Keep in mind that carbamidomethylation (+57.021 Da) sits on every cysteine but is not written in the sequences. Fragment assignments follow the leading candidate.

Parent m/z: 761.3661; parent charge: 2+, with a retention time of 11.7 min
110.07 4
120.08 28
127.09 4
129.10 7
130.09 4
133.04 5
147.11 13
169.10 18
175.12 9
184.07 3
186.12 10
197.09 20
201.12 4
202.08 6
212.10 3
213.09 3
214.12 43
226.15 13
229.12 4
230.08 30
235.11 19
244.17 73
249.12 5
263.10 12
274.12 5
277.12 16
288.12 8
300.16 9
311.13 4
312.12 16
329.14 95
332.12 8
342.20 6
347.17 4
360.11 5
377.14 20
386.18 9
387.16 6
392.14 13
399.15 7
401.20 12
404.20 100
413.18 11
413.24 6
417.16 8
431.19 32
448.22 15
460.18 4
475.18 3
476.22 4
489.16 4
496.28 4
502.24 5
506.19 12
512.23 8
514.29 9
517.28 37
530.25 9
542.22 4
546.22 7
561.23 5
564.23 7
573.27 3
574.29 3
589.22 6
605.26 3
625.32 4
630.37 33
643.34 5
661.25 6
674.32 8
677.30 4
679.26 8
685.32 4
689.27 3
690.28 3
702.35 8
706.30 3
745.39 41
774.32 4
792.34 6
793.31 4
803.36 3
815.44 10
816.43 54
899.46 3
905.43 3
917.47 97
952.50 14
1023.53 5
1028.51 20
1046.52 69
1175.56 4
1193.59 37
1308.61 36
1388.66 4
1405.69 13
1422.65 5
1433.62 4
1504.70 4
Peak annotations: 147.11 (y1 +K); 244.17 (y2 +P); 404.20 (y3 +C); 517.28 (y4 +L); 630.37 (y5 +I); 745.39 (y6 +D); 816.43 (y7 +A); 917.47 (y8 +T); 1046.52 (y9 +E); 1193.59 (y10 +F); 1308.61 (y11 +D); 1422.65 (y12 +N); 214.12 (b2 +VN); 329.14 (b3 +D); 476.22 (b4 +F); 605.26 (b5 +E); 706.30 (b6 +T); 129.10 (y1-H2O); 130.09 (y1-NH3); 226.15 (y2-H2O); 386.18 (y3-H2O); 899.46 (y8-H2O); 1028.51 (y9-H2O); 197.09 (b2-NH3); 311.13 (b3-H2O); 312.12 (b3-NH3); 186.12 (a2); 448.22 (a4); 201.12 (int. DI-CO); 202.08 (int. ND-CO); 229.12 (int. DI); 230.08 (int. ND); 235.11 (int. DF-CO); 249.12 (int. FE-CO); 263.10 (int. DF); 274.12 (int. LC); 277.12 (int. FE); 288.12 (int. TAD); 300.16 (int. ADI); 342.20 (int. DIL); 377.14 (int. NDF); 392.14 (int. DFE); 401.20 (int. TADI); 413.24 (int. ADIL); 417.16 (int. ETAD); 506.19 (int. NDFE); 120.08 (F immonium); 133.04 (C(cam) immonium)
Putative IDs:
- VNDFETADILCPK 99%
Modified residues: only the fixed ones | Chemical formula: C66H104N16O23S | Calculated mass: 1520.7181 Da | Explained intensity: 77% | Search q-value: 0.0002 | Observed mass: 1520.718 Da

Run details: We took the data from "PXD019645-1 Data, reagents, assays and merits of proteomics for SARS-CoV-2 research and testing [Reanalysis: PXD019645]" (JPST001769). The protease here was trypsin. The data come from Orbitrap Fusion Lumos.